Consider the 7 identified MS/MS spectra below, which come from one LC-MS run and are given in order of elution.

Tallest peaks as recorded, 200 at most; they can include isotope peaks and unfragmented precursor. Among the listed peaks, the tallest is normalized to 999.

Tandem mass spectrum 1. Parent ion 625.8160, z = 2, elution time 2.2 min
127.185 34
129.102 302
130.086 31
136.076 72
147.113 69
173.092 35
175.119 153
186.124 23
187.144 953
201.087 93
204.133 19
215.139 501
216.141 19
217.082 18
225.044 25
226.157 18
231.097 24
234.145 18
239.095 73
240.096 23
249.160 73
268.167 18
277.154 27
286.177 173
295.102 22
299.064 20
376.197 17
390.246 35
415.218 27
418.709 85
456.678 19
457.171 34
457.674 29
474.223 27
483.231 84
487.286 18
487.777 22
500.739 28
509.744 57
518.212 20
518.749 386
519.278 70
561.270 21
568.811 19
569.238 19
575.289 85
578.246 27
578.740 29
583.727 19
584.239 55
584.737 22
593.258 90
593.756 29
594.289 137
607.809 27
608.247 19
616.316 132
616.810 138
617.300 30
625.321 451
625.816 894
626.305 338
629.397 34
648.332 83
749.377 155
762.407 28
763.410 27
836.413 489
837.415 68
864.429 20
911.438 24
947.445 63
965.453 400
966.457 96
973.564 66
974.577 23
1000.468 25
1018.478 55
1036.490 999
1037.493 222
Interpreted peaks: 175.119 -> y1, 390.246 -> y3, 648.332 -> y5, 749.377 -> y6, 836.413 -> y7, 418.709 -> y7++, 965.453 -> y8, 483.231 -> y8++, 1036.490 -> y9, 518.749 -> y9++, 575.289 -> y10++, 215.139 -> b2, 286.177 -> b3, 415.218 -> b4, 947.445 -> y8-H2O, 474.223 -> y8-H2O++, 1018.478 -> y9-H2O, 509.744 -> y9-H2O++, 268.167 -> b3-H2O, 187.144 -> a2, 616.810 -> precursor-H2O++, 617.300 -> precursor-NH3++, 625.816 -> precursor++, 173.092 -> int. AE-CO, 201.087 -> int. AE, 217.082 -> int. ES, 231.097 -> int. TE, 216.141 -> b2 M+1, 837.415 -> y7 M+1, 966.457 -> y8 M+1, 1037.493 -> y9 M+1
Likeliest peptide: TLAESTEESKR
ID confidence: 99%
Not ruled out: n/a
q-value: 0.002; Order taken from the database: S9-K10

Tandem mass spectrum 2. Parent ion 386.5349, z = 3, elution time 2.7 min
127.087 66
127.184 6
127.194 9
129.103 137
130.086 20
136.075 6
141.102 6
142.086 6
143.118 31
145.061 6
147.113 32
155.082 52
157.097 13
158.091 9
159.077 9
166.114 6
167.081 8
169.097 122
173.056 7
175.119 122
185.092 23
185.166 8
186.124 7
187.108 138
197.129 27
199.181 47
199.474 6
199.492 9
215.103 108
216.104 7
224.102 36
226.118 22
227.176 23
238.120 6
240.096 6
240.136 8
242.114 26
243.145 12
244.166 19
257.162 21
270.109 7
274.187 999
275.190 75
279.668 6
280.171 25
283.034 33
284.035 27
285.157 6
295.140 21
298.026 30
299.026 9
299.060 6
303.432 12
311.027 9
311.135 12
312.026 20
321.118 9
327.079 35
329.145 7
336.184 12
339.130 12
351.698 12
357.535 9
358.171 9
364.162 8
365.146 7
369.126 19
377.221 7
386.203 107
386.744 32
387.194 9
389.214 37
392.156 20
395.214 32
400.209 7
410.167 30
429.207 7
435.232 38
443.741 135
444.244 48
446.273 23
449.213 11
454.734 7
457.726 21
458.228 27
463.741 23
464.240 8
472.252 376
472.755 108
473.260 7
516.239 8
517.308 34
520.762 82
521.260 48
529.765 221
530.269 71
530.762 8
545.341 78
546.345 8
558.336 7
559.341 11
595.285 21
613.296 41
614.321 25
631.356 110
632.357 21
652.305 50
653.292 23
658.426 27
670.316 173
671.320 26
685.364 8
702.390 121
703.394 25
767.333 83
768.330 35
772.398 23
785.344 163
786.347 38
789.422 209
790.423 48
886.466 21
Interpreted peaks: 175.119 -> y1, 274.187 -> y2, 389.214 -> y3, 517.308 -> y4, 631.356 -> y5, 702.390 -> y6, 351.698 -> y6++, 789.422 -> y7, 395.214 -> y7++, 443.741 -> y8++, 472.252 -> y9++, 529.765 -> y10++, 215.103 -> b2, 158.091 -> y1-NH3, 257.162 -> y2-NH3, 614.321 -> y5-NH3, 685.364 -> y6-NH3, 772.398 -> y7-NH3, 435.232 -> y8-NH3++, 463.741 -> y9-NH3++, 520.762 -> y10-H2O++, 187.108 -> a2, 127.087 -> int. GP-CO, 145.061 -> int. DG-CO, 155.082 -> int. GP, 157.097 -> int. PS-CO, 159.077 -> int. SA, 167.081 -> int. PS-H2O, 173.056 -> int. DG, 185.092 -> int. PS, 224.102 -> int. GPS-H2O, 242.114 -> int. GPS, 243.145 -> int. NK, 270.109 -> int. DGP, 358.171 -> int. NKD, 429.207 -> int. ANKD, 613.296 -> int. PSANKD, 216.104 -> b2 M+1, 275.190 -> y2 M+1, 444.244 -> y8++ M+1, 464.240 -> y9-NH3++ M+1, 472.755 -> y9++ M+1, 473.260 -> y9++ M+2, 521.260 -> y10-H2O++ M+1, 530.269 -> y10++ M+1, 632.357 -> y5 M+1, 703.394 -> y6 M+1, 790.423 -> y7 M+1
Likeliest peptide: VDGPSANKDVR
ID confidence: 99%
Not ruled out: n/a
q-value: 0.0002; Order taken from the database: none

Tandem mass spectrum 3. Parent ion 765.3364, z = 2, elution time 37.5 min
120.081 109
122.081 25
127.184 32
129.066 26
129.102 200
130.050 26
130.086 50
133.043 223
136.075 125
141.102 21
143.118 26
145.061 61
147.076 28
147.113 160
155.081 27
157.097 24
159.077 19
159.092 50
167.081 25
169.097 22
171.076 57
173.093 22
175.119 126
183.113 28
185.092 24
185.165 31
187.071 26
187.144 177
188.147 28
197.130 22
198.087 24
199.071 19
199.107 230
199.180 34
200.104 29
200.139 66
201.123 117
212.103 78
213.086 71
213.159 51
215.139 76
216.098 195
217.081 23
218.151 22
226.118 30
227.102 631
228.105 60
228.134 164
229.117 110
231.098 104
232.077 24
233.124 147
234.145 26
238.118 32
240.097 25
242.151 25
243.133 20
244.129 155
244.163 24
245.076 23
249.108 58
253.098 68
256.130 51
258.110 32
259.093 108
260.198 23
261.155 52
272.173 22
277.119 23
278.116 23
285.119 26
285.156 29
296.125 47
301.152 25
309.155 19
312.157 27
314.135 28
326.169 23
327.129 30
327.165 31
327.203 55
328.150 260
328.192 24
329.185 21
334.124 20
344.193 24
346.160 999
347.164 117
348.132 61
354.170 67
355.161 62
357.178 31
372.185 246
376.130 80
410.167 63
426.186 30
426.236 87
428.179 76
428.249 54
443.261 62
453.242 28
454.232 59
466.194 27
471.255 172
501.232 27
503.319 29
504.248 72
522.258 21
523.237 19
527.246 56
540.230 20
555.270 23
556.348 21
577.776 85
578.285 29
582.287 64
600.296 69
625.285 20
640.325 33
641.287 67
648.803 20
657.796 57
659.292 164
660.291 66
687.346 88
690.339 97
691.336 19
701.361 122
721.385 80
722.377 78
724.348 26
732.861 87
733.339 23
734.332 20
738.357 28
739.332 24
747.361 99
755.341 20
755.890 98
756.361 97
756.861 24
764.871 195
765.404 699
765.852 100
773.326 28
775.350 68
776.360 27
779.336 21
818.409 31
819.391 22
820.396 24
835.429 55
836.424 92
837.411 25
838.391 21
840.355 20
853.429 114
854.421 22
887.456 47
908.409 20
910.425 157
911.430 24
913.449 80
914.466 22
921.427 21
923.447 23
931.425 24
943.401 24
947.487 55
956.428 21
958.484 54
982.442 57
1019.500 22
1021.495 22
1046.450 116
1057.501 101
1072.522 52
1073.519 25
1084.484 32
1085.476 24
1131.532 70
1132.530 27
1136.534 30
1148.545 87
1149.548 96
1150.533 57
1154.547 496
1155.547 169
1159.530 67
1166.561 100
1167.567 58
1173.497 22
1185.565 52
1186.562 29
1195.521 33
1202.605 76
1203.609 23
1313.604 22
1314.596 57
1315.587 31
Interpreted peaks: 147.113 -> y1, 234.145 -> y2, 690.339 -> y7, 910.425 -> y9, 1057.501 -> y10, 1154.547 -> y11, 577.776 -> y11++, 657.796 -> y12++, 145.061 -> b2, 216.098 -> b3, 376.130 -> b4, 129.102 -> y1-H2O, 130.086 -> y1-NH3, 1136.534 -> y11-H2O, 198.087 -> b3-H2O, 348.132 -> a4, 120.081 -> F immonium, 133.043 -> C(cam) immonium, 136.075 -> Y immonium, 691.336 -> y7 M+1, 911.430 -> y9 M+1, 1155.547 -> y11 M+1
Likeliest peptide: SGAC(+57.02)PFGYGEQAASK
ID confidence: 98%
Not ruled out: n/a
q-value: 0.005; Order taken from the database: S1-G2, G7-Y8, G9-A13

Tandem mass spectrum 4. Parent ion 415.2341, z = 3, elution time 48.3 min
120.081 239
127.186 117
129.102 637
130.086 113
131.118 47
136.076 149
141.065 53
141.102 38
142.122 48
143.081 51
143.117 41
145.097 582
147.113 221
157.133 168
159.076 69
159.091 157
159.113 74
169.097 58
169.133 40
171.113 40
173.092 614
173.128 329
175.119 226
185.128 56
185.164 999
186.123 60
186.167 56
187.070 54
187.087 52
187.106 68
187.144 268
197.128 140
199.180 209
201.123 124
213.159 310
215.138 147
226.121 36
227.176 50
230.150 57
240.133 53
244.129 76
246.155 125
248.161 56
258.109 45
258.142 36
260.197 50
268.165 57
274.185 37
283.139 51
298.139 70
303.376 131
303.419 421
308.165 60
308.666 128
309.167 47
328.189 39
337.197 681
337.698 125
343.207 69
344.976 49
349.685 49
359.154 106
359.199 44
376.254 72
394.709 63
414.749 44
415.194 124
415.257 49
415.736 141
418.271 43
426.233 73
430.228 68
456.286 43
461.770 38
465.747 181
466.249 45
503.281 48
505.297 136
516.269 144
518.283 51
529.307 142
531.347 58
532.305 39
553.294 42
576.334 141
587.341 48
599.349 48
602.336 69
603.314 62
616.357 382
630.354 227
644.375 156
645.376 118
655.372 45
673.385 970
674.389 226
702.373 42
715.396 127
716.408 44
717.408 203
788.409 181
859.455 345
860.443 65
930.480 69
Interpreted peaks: 147.113 -> y1, 248.161 -> y2, 376.254 -> y3, 505.297 -> y4, 576.334 -> y5, 673.385 -> y6, 337.197 -> y6++, 788.409 -> y7, 394.709 -> y7++, 859.455 -> y8, 430.228 -> y8++, 930.480 -> y9, 465.747 -> y9++, 516.269 -> y10++, 213.159 -> b2, 456.286 -> b5, 129.102 -> y1-H2O, 130.086 -> y1-NH3, 230.150 -> y2-H2O, 655.372 -> y6-H2O, 328.189 -> y6-H2O++, 553.294 -> b6-H2O, 185.164 -> a2, 244.129 -> int. TAA, 258.109 -> int. AAD, 298.139 -> int. PAE, 359.154 -> int. TAAD, 426.233 -> int. PAEK, 186.167 -> a2 M+1, 337.698 -> y6++ M+1, 466.249 -> y9++ M+1, 674.389 -> y6 M+1
Likeliest peptide: VLTAADPAEKTK
ID confidence: 99%
Not ruled out: n/a
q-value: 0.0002; Order taken from the database: V1-L2

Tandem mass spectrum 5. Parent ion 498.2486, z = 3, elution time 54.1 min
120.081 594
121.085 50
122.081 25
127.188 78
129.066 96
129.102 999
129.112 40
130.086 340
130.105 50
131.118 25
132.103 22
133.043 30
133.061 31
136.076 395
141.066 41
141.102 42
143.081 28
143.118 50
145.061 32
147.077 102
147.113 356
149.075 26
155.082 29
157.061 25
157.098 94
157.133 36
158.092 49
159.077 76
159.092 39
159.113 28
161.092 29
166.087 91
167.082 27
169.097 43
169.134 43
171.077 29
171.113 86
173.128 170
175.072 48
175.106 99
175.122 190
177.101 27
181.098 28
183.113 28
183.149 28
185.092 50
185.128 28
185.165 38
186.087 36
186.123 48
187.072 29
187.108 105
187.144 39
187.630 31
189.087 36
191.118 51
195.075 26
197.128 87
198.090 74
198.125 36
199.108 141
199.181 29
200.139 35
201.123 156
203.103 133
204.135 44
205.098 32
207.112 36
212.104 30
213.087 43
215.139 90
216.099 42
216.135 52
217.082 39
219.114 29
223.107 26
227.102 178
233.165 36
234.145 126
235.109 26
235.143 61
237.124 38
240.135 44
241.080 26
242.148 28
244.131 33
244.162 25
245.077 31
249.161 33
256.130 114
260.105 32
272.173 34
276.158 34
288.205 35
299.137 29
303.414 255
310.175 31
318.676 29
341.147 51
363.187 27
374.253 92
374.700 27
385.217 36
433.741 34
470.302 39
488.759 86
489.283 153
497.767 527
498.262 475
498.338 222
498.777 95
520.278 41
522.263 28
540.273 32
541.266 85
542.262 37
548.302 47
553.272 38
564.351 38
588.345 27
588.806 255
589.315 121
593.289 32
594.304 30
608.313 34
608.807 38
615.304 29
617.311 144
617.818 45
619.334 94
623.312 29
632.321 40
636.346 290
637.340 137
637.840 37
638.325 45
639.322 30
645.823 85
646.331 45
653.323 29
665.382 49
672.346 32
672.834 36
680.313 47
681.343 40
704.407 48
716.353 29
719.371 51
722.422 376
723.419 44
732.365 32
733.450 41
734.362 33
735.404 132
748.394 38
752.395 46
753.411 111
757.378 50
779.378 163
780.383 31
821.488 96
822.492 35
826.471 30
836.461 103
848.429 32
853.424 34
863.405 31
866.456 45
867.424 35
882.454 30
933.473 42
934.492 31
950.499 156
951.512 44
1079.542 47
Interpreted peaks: 147.113 -> y1, 234.145 -> y2, 363.187 -> y3, 548.302 -> y5, 619.334 -> y6, 310.175 -> y6++, 748.394 -> y7, 374.700 -> y7++, 863.405 -> y8, 488.759 -> y9++, 553.272 -> y10++, 617.311 -> y11++, 681.343 -> y12++, 260.105 -> b2, 129.102 -> y1-H2O, 130.086 -> y1-NH3, 216.135 -> y2-H2O, 608.313 -> y11-H2O++, 608.807 -> y11-NH3++, 672.346 -> y12-H2O++, 672.834 -> y12-NH3++, 186.087 -> b3-NH3++, 130.105 -> y1-H2O M+1, 617.818 -> y11++ M+1
Likeliest peptide: MQKEIDEAGKESK
ID confidence: 90%
Not ruled out: n/a
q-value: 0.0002; Order taken from the database: G9-K10

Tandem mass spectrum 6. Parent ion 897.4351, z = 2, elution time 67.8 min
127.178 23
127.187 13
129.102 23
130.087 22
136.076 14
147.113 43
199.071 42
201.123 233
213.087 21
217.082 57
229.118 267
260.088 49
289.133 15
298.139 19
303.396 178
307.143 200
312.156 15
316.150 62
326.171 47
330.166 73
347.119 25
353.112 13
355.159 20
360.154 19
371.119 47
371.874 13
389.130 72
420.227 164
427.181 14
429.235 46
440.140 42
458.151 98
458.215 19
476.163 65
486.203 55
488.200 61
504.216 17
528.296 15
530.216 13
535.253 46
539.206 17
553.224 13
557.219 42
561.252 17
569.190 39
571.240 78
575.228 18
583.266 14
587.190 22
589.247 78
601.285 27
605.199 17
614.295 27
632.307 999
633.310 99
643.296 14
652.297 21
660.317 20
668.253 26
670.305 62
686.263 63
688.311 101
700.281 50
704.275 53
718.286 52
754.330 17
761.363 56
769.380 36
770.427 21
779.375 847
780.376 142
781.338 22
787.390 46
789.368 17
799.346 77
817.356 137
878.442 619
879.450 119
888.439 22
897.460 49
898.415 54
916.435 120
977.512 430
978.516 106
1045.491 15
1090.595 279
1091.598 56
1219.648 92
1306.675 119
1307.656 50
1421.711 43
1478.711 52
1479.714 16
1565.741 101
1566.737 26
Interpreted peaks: 147.113 -> y1, 307.143 -> y2, 420.227 -> y3, 535.253 -> y4, 632.307 -> y5, 779.375 -> y6, 878.442 -> y7, 977.512 -> y8, 1090.595 -> y9, 1219.648 -> y10, 1306.675 -> y11, 1478.711 -> y13, 1565.741 -> y14, 229.118 -> b2, 316.150 -> b3, 488.200 -> b5, 575.228 -> b6, 704.275 -> b7, 817.356 -> b8, 129.102 -> y1-H2O, 130.087 -> y1-NH3, 289.133 -> y2-H2O, 614.295 -> y5-H2O, 761.363 -> y6-H2O, 298.139 -> b3-H2O, 355.159 -> b4-H2O, 557.219 -> b6-H2O, 686.263 -> b7-H2O, 799.346 -> b8-H2O, 201.123 -> a2, 199.071 -> int. ES-H2O, 213.087 -> int. PD, 217.082 -> int. ES, 260.088 -> int. SGD, 312.156 -> int. SEL-H2O, 326.171 -> int. PDL, 330.166 -> int. SEL, 347.119 -> int. SGDS, 360.154 -> int. FPD, 389.130 -> int. ESGD, 429.235 -> int. SELV, 486.203 -> int. PDLC(+57.02), 633.310 -> y5 M+1, 780.376 -> y6 M+1, 879.450 -> y7 M+1, 978.516 -> y8 M+1, 1091.598 -> y9 M+1, 1479.714 -> y13 M+1, 1566.737 -> y14 M+1
Likeliest peptide: VESGDSELVVFPDLC(+57.02)K
ID confidence: 99%
Not ruled out: n/a
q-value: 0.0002; Order taken from the database: V1-E2, G4-D5

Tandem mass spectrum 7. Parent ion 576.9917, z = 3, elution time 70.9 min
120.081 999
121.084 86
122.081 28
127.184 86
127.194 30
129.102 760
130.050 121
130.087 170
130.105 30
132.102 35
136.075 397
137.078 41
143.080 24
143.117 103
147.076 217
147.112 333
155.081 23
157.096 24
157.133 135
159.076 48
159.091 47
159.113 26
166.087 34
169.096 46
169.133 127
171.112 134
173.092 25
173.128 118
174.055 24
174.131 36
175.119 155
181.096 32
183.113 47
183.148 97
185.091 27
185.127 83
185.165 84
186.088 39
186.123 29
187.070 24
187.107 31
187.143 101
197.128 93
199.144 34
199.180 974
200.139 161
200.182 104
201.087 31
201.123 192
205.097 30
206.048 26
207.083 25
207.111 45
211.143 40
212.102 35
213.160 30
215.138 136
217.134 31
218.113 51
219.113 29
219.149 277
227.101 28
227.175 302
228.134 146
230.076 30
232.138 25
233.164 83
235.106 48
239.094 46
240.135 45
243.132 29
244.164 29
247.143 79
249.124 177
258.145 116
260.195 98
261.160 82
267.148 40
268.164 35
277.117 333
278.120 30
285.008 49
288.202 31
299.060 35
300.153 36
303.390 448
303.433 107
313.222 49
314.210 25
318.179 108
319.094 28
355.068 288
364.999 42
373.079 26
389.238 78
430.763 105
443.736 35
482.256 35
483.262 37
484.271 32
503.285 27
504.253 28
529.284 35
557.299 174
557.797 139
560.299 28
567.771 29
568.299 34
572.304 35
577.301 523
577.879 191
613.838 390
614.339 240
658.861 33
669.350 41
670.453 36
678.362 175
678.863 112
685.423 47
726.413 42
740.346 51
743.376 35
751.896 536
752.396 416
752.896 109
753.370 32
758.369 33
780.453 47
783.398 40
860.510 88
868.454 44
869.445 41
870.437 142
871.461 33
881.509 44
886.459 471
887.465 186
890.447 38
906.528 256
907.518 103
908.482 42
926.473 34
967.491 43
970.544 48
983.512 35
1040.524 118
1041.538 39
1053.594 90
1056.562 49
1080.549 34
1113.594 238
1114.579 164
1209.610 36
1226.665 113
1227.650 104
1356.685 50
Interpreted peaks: 147.112 -> y1, 389.238 -> y3, 886.459 -> y7, 443.736 -> y7++, 1056.562 -> y9, 1113.594 -> y10, 557.299 -> y10++, 1226.665 -> y11, 613.838 -> y11++, 678.362 -> y12++, 751.896 -> y13++, 227.175 -> b2, 503.285 -> b4, 129.102 -> y1-H2O, 130.087 -> y1-NH3, 258.145 -> y2-H2O, 868.454 -> y7-H2O, 869.445 -> y7-NH3, 669.350 -> y12-H2O++, 743.376 -> y13-NH3++, 199.180 -> a2, 228.134 -> int. LGG, 268.164 -> int. GLP, 300.153 -> int. ELG, 120.081 -> F immonium, 121.084 -> F immonium M+1, 130.105 -> y1-H2O M+1, 200.182 -> a2 M+1, 557.797 -> y10++ M+1, 614.339 -> y11++ M+1, 678.863 -> y12++ M+1, 752.396 -> y13++ M+1, 752.896 -> y13++ M+2, 887.465 -> y7 M+1
Likeliest peptide: LIFELGGLPERDLEK
ID confidence: 99%
Not ruled out: n/a
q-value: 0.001; Order taken from the database: G7-L8, P9-D12, L13-E14

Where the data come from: Peptides were generated by digestion with trypsin. Fragmentation was carried out by HCD.